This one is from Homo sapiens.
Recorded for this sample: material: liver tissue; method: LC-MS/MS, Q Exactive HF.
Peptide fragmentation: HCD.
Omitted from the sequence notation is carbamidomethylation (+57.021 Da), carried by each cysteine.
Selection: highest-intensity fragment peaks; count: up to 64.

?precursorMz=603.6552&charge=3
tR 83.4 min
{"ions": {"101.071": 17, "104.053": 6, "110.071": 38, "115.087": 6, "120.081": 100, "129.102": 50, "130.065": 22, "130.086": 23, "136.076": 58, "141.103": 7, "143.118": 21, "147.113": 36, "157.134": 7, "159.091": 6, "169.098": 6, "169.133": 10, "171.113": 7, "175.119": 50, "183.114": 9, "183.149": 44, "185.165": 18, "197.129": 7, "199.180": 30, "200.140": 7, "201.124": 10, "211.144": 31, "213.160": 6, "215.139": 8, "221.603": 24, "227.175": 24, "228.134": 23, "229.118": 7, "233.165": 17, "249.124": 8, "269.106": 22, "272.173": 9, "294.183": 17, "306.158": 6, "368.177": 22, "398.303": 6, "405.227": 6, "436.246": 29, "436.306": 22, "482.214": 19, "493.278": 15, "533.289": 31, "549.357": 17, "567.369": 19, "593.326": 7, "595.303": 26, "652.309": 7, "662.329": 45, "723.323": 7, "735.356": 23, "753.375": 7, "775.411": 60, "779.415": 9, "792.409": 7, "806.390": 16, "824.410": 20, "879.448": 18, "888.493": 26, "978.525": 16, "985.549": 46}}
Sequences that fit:
1) MHVNLASAPLLEQVMR - confident, 99%
PTMs: none; Elemental formula: C78H133N23O22S2; From protein: Sterol 26-hydroxylase, mitochondrial (CYP27A1, Q02318); Organism: Homo sapiens; Measured neutral mass: 1807.944 Da; Residues whose order the peaks leave open: M1-H2, A6-S7
Annotated peaks: 775.411 y6, 175.119 y1, 985.549 y8, 662.329 y5, 110.071 immonium H, 533.289 y4, 436.246 y7-NH3 2+, 888.493 y7, 595.303 b5, 735.356 b7-H2O, 368.177 b3, 269.106 b2, 824.410 b8, 482.214 b4, 101.071 immonium Q, 806.390 b8-H2O, 493.278 y8 2+, 753.375 b7, 104.053 immonium M, 405.227 y3, 306.158 y2